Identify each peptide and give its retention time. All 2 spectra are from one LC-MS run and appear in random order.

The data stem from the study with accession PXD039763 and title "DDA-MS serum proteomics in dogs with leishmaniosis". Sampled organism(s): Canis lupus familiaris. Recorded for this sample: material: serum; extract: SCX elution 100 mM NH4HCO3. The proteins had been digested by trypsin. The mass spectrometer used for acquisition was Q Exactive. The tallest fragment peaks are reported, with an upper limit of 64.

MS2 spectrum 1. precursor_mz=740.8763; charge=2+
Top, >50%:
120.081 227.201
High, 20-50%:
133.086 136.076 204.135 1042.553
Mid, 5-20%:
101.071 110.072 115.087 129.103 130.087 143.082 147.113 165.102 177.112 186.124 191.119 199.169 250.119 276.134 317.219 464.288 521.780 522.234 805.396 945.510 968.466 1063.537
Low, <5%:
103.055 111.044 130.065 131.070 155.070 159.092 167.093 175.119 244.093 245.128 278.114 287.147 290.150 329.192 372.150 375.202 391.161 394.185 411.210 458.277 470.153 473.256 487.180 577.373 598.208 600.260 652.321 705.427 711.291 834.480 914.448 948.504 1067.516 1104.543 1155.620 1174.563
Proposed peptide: AAFQDNEQLFLGK
Estimated confidence: 99%
Annotated peaks: 101.071 (immonium Q), 115.087 (a2), 120.081 (immonium F), 129.103 (y1-H2O), 130.087 (y1-NH3), 143.082 (b2), 147.113 (y1), 186.124 (y2-H2O), 204.135 (y2), 290.150 (b3), 317.219 (y3), 372.150 (int NEQ), 391.161 (int FQD), 464.288 (y4), 487.180 (int QDNE), 577.373 (y5), 705.427 (y6), 834.480 (y7), 1063.537 (y9), 1174.563 (y10-NH3)
RT: 104.0 min

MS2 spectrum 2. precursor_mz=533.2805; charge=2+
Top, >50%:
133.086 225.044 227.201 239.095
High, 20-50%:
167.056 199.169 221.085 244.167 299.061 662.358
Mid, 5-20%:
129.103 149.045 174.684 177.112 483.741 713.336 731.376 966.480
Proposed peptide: VPRPPDC(+57.02)PK
Estimated confidence: 99%
Annotated peaks: 129.103 (y1-H2O), 244.167 (y2), 483.741 (y8(2+)), 662.358 (b6), 713.336 (y6), 966.480 (y8)
RT: 80.6 min